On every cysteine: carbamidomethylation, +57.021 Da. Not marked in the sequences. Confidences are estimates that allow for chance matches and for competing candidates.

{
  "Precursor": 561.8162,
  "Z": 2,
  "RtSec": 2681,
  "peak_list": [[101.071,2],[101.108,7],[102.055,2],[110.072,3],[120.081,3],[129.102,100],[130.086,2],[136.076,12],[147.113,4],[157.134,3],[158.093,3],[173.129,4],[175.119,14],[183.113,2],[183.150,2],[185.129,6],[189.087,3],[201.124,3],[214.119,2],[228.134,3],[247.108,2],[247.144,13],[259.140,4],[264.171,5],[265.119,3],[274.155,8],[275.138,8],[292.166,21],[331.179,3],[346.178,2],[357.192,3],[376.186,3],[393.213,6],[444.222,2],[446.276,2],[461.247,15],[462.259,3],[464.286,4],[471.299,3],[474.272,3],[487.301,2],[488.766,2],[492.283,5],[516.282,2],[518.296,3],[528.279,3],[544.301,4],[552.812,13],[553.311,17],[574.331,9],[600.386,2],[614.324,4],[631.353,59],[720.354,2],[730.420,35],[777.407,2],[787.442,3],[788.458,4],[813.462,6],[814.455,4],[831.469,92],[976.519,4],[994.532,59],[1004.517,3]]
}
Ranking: {"KYTVGLGQTR": "confident"}
Modifications: none
Molecular formula: C49H83N15O15
Precursor mass error: -1.3 ppm
Explained intensity: 69%
Protein's organism: Homo sapiens
What each peak is:
831.47	y8
994.53	y9
631.35	y6
730.42	y7
292.17	b2
553.31	precursor-H2O²⁺ M+1
461.25	y4
175.12	y1
552.81	precursor-H2O²⁺
136.08	immonium Y
574.33	y5
274.16	b2-H2O
275.14	b2-NH3
101.11	a1
393.21	b3
813.46	y8-H2O
264.17	a2
492.28	b4
976.52	y9-H2O
173.13	int. TV-CO
614.32	y6-NH3
464.29	a4
259.14	y2-NH3
201.12	int. TV
265.12	int. YT
158.09	y1-NH3
474.27	b4-H2O
228.13	int. GLG
376.19	b3-NH3
247.11	int. YT-H2O
488.77	y9-H2O²⁺
444.22	y4-NH3
183.11	int. TV-H2O
101.07	immonium Q

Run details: The sample was obtained from Homo sapiens. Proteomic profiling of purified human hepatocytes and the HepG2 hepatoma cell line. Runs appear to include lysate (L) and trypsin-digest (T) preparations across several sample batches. Sample details: method: Q Exactive, LC-MS/MS. Note that fragmentation was by HCD.